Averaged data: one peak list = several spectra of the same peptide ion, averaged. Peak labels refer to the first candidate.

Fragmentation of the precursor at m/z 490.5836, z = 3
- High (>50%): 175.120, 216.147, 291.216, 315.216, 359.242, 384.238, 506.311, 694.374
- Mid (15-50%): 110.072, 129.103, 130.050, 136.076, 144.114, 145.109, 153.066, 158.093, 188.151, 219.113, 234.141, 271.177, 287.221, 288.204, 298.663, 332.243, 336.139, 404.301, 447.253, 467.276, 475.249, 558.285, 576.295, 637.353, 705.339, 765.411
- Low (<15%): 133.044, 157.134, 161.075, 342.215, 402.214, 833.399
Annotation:
  506.311 y4
  315.216 b2
  175.120 y1
  694.374 y6
  359.242 y3
  216.147 b1
  765.411 y7
  475.249 b3
  558.285 b4-H2O
  705.339 b5
  271.177 y2-NH3
  145.109 cleaved tag
  576.295 b4
  637.353 y5
  288.204 y2
  158.093 y1-NH3
  287.221 a2
  336.139 internal-GMF
  219.113 internal-FA
  447.253 a3
  188.151 a1
  342.215 y3-NH3
  833.399 b7
  133.044 imm. C(cam)
Best candidate: [iTRAQ4plex]-AVC[Carbamidomethyl]TEAGMFALR
Match confidence: 0.99
PTMs: an iTRAQ 4-plex tag on the N-terminus and carbamidomethylation on C3
Bonds covered: 11 of 11
Residues whose order the peaks leave open: none

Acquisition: In terms of species, the sample is from Plasmodium falciparum. Dissociation method: HCD.